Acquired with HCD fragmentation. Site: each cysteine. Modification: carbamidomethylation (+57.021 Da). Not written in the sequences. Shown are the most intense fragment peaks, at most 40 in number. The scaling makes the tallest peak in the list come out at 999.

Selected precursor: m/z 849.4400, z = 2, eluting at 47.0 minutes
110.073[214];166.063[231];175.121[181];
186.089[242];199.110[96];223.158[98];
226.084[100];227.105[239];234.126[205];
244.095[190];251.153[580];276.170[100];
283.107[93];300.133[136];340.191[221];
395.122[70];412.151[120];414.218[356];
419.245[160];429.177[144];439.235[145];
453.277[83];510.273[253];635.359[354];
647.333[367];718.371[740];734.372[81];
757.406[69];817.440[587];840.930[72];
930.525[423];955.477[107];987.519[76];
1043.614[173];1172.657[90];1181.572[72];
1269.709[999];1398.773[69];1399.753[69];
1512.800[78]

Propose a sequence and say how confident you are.
GQNEPELLVAHAYTR (confidence 0.99)

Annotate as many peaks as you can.
110.07 is immonium H, 175.12 is y1, 186.09 is b2, 199.11 is internal EP-CO, 226.08 is internal NE-H2O, 227.11 is internal EP, 244.10 is internal NE, 276.17 is y2, 283.11 is b3-NH3, 300.13 is b3, 340.19 is internal PEL, 412.15 is b4-NH3, 429.18 is b4, 439.24 is y3, 453.28 is internal PELL, 510.27 is y4, 635.36 is y11++, 647.33 is y5, 718.37 is y6, 817.44 is y7, 840.93 is p-NH3++, 930.53 is y8, 1043.61 is y9, 1172.66 is y10, 1269.71 is y11, 1512.80 is y13